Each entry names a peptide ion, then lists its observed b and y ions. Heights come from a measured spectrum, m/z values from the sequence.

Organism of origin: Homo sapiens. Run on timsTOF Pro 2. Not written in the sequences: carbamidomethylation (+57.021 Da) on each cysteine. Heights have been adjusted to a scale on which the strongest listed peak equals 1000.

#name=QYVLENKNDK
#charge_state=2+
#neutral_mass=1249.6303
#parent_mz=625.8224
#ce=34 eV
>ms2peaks
• 376.183 | 99 <y3>
• 391.198 | 74 <b3>
• 504.278 | 140 <y4>
• 504.282 | 214 <b4>
• 618.321 | 244 <y5>
• 747.363 | 1000 <y6>
• 747.367 | 634 <b6>
• 860.447 | 82 <y7>
• 959.516 | 82 <y8>

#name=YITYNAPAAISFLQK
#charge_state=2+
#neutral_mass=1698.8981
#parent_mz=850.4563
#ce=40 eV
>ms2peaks
• 378.202 | 775 <b3>
• 622.356 | 818 <y5>
• 655.309 | 583 <b5>
• 726.346 | 531 <b6>
• 735.440 | 373 <y6>
• 806.477 | 387 <y7>
• 877.514 | 1000 <y8>
• 974.567 | 349 <y9>
• 1045.604 | 368 <y10>
• 1159.647 | 292 <y11>
• 1322.710 | 431 <y12>

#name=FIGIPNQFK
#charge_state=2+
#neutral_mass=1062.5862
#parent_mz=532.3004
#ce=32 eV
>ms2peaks
• 261.160 | 65 <b2>
• 318.181 | 228 <b3>
• 422.240 | 188 <y3>
• 536.283 | 257 <y4>
• 633.336 | 1000 <y5>
• 746.420 | 91 <y6>
• 803.441 | 259 <y7>
• 916.525 | 195 <y8>

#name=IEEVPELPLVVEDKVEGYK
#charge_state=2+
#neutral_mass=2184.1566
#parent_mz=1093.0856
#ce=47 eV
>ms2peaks
• 372.177 | 622 <b3>
• 471.245 | 647 <b4>
• 723.404 | 907 <y6>
• 810.424 | 1000 <b7>
• 1020.561 | 668 <b9>
• 1066.542 | 528 <y9>
• 1375.747 | 135 <y12>

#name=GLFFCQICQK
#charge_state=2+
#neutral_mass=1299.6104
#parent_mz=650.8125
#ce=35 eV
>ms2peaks
• 275.171 | 291 <y2>
• 318.181 | 526 <b3>
• 435.202 | 784 <y3>
• 465.250 | 255 <b4>
• 548.286 | 479 <y4>
• 676.345 | 291 <y5>
• 753.339 | 271 <b6>
• 836.375 | 576 <y6>
• 866.423 | 493 <b7>
• 983.444 | 1000 <y7>
• 1130.512 | 385 <y8>

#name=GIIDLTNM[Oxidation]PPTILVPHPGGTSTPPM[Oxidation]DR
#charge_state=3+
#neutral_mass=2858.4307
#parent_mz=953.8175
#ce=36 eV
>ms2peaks
• 399.224 | 759 <b4>
• 512.308 | 597 <b5>
• 534.234 | 628 <y4>
• 613.356 | 519 <b6>
• 683.314 | 848 <y13²⁺>
• 732.849 | 1000 <y14²⁺>
• 874.434 | 372 <b8>
• 971.487 | 628 <b9>
• 993.509 | 639 <y19²⁺>
• 1067.027 | 523 <y20²⁺>
• 1068.539 | 817 <b10>
• 1131.510 | 523 <y11>
• 1174.572 | 838 <y22²⁺>
• 1231.114 | 167 <y23²⁺>
• 1577.774 | 414 <y15>

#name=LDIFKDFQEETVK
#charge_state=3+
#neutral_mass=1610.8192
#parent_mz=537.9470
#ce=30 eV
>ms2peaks
• 562.285 | 651 <y9²⁺>
• 605.314 | 1000 <y5>
• 635.819 | 595 <y10²⁺>
• 692.361 | 995 <y11²⁺>
• 732.393 | 533 <b6>
• 733.364 | 692 <b12²⁺>
• 733.373 | 400 <y6>
• 749.875 | 713 <y12²⁺>
• 879.461 | 574 <b7>
• 880.441 | 174 <y7>
• 995.468 | 539 <y8>
• 1123.563 | 364 <y9>

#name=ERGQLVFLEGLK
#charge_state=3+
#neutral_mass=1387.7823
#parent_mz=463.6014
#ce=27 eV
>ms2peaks
• 317.218 | 477 <y3>
• 342.195 | 217 <b6²⁺>
• 353.710 | 626 <y6²⁺>
• 446.261 | 323 <y4>
• 471.231 | 1000 <b4>
• 559.345 | 370 <y5>
• 584.315 | 543 <b5>
• 683.383 | 357 <b6>
• 706.413 | 453 <y6>
• 805.482 | 483 <y7>
• 830.452 | 277 <b7>
• 943.536 | 213 <b8>

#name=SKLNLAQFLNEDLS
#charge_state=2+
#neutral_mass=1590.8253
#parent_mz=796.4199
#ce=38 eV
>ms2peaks
• 443.261 | 488 <b4>
• 556.345 | 924 <b5>
• 577.246 | 1000 <y5>
• 627.382 | 546 <b6>
• 690.330 | 413 <y6>
• 755.441 | 378 <b7>
• 902.509 | 657 <b8>
• 965.457 | 285 <y8>
• 1015.594 | 593 <b9>
• 1036.495 | 291 <y9>
• 1373.706 | 837 <b12>
• 1376.706 | 727 <y12>

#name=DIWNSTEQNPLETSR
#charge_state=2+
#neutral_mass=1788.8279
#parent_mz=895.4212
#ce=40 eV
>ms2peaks
• 262.151 | 512 <y2>
• 363.199 | 699 <y3>
• 415.198 | 957 <b3>
• 492.241 | 574 <y4>
• 529.241 | 598 <b4>
• 605.325 | 598 <y5>
• 616.273 | 718 <b5>
• 702.378 | 1000 <y6>
• 717.320 | 742 <b6>
• 816.421 | 493 <y7>
• 846.363 | 531 <b7>
• 944.480 | 536 <y8>
• 974.421 | 445 <b8>
• 1073.522 | 804 <y9>
• 1088.464 | 560 <b9>
• 1174.570 | 431 <y10>
• 1261.602 | 387 <y11>
• 1375.645 | 387 <y12>
• 1427.644 | 708 <b12>